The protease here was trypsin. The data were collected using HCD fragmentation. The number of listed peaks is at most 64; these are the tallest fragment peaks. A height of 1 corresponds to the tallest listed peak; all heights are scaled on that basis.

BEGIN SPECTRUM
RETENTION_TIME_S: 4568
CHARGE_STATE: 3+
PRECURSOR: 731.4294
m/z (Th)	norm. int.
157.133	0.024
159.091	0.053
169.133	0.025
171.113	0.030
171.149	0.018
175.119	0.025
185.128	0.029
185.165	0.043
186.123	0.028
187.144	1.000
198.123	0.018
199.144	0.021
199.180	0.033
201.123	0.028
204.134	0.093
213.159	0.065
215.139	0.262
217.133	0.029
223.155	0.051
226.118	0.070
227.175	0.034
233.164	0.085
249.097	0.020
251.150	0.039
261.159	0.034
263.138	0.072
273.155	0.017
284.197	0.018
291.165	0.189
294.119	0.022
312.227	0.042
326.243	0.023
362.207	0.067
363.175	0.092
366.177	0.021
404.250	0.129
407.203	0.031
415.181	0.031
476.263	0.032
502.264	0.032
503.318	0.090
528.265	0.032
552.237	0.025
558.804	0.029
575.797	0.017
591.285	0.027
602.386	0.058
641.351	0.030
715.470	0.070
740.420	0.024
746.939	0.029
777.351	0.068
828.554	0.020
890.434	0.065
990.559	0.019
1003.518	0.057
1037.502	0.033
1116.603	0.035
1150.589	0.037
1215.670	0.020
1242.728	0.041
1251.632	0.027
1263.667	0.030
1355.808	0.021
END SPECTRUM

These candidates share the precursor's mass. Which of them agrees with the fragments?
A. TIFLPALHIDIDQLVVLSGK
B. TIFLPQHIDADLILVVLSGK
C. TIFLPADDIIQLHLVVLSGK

B: TIFLPQHIDADLILVVLSGK. Matched b and y ions: 8 for A, 13 for B and 8 for C.

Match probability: 0.99
Assigned peaks: a2 (187.144), b2 (215.139), y3 (291.165), y4 (404.250), y2 (204.134), internal-PQH (363.175), y5 (503.318), internal-IF-CO (233.164), y7 (715.470), internal-PQ (226.118), b3 (362.207), internal-LV (213.159), y6 (602.386), internal-HI-CO (223.155), internal-LV-CO (185.165), internal-LVV (312.227), y12 (1242.728), internal-HI (251.150), internal-LI (227.175), internal-IF (261.159), internal-LI-CO (199.180), internal-LPQH (476.263), internal-IDAD (415.181), y14^2+ (746.939), y2-H2O (186.123), internal-LS (201.123), b11 (1251.632), internal-PQHID (591.285), internal-ILV (326.243), internal-VV (199.144), y13 (1355.808), internal-HID (366.177), y8 (828.554), internal-VV-CO (171.149), internal-PQ-CO (198.123), y3-H2O (273.155)